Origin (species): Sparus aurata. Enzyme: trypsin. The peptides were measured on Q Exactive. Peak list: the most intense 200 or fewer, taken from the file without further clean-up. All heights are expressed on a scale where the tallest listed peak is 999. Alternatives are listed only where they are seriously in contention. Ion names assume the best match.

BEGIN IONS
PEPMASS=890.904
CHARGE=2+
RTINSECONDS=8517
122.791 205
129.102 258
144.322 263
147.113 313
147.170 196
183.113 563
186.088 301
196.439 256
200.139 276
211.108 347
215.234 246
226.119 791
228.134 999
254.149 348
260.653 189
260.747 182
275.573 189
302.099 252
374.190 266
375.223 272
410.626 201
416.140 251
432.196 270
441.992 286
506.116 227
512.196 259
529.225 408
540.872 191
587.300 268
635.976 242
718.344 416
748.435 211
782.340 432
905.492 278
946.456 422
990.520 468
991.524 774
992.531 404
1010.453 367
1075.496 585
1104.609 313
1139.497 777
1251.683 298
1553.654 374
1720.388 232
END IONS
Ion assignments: y1 +K 147.11; y3 +LD 375.22; y6 +MEM[Oxidation] 782.34; y8 +EV 1010.45; y9 +E 1139.50; b2 +IN 228.13; b5 +ADD 529.23; y1-H2O 129.10; y5-CH4SO 587.30; y6-CH4SO 718.34; y8-CH4SO 946.46; y9-CH4SO 1075.50; b2-NH3 211.11; b5-NH3 512.20; a2 200.14; ADD internal 302.10; NADD internal 416.14
Putative peptide: INADDIEEVMEM[Oxidation]LDK (confidence 65%) / INADDIEEVM[Oxidation]EMLDK (confidence 35%)
Same sequence; the site is what is uncertain.
From protein: Protein S100-A5-like (s100w, A0A671WB74) | Protein positions: 51-65 | Taxon: Sparus aurata | Measured neutral mass: 1779.793 Da